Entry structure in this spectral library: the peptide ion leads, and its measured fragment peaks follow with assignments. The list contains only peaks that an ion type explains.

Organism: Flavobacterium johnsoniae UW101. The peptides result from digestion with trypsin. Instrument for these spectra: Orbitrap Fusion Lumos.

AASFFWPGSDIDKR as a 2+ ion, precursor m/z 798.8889
143.080 81 b2
159.091 119 imm(W)
175.118 231 y1
207.112 79 internal-SF-CO
212.101 77 b3-H2O
230.113 100 b3
235.106 117 internal-SF
303.213 777 y2
334.153 68 internal-FW
359.170 144 b4-H2O
444.230 53 y8++
453.212 84 internal-ASFF
531.321 108 y4
585.250 47 internal-PGSDID
733.379 54 y6
790.402 129 y7
869.440 56 y8-H2O
887.454 999 y8
1073.530 197 y9
1220.599 98 y10
Certainty: 99%

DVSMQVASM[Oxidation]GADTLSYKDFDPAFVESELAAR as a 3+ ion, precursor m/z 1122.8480
169.096 23 internal-PA
175.118 39 y1
187.107 151 a2
191.084 62 internal-SM-CO
200.138 27 internal-QV-CO
215.102 102 b2
219.079 59 internal-SM
228.133 23 internal-QV
244.092 15 internal-GAD
246.155 17 y2
260.105 65 internal-MQ
284.123 153 b3-H2O
302.134 148 b3
317.192 34 y3
345.139 16 internal-GADT
347.137 111 internal-SMQ
359.174 19 internal-MQV
415.163 60 b4-H2O
430.276 62 y4
433.174 23 b4
446.205 30 internal-VSMQ
494.222 23 internal-SYKD
506.223 30 internal-KDFD
543.221 16 b5-H2O
559.318 16 y5
561.232 33 b5
646.349 117 y6
660.299 28 b6
775.391 112 y7
874.458 117 y8
1021.526 105 y9
1080.029 16 y19++
1080.533 24 y19++ iso1
1092.562 41 y10
1171.601 18 y11-H2O
1172.595 20 y11-NH3
1189.614 999 y11
1201.573 20 y22++
1304.639 109 y12
1451.706 102 y13
1566.732 124 y14
1694.824 71 y15
1857.887 37 y16
1944.919 45 y17
Certainty: 99%

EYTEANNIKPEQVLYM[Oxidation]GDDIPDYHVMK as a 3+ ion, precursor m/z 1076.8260
209.138 83 internal-HV-CO
213.085 128 internal-PD
227.101 138 internal-PE
229.092 107 internal-NN
231.096 107 internal-TE
237.133 169 internal-HV
265.116 511 a2
275.101 129 b2-H2O
278.152 113 y2
293.112 161 b2
300.129 87 internal-ANN
301.128 184 internal-YH
342.175 100 internal-NNI
355.159 433 internal-PEQ
376.148 315 b3-H2O
377.219 156 y3
394.159 73 b3
400.196 149 internal-YHV
413.212 68 internal-ANNI
435.116 230 internal-M[Oxidation]GDD
454.227 239 internal-PEQV
483.253 108 internal-KPEQ
505.190 151 b4-H2O
513.205 365 internal-PDYH
514.277 294 y4
567.310 127 internal-PEQVL
576.226 112 b5-H2O
612.274 473 internal-PDYHV
677.339 472 y5
743.314 168 internal-PDYHVM
804.309 120 b7-H2O
805.299 108 b7-NH3
889.417 999 y7
917.393 172 b8-H2O
918.391 180 b8-H2O iso1
935.403 124 b8
1002.500 226 y8
1117.527 121 y9
1289.575 355 y11
1372.609 121 y12-CH4SO
1373.612 145 y12-CH4SO iso1
1436.609 95 y12
1535.673 136 y13-CH4SO
1599.673 73 y13
Certainty: 99%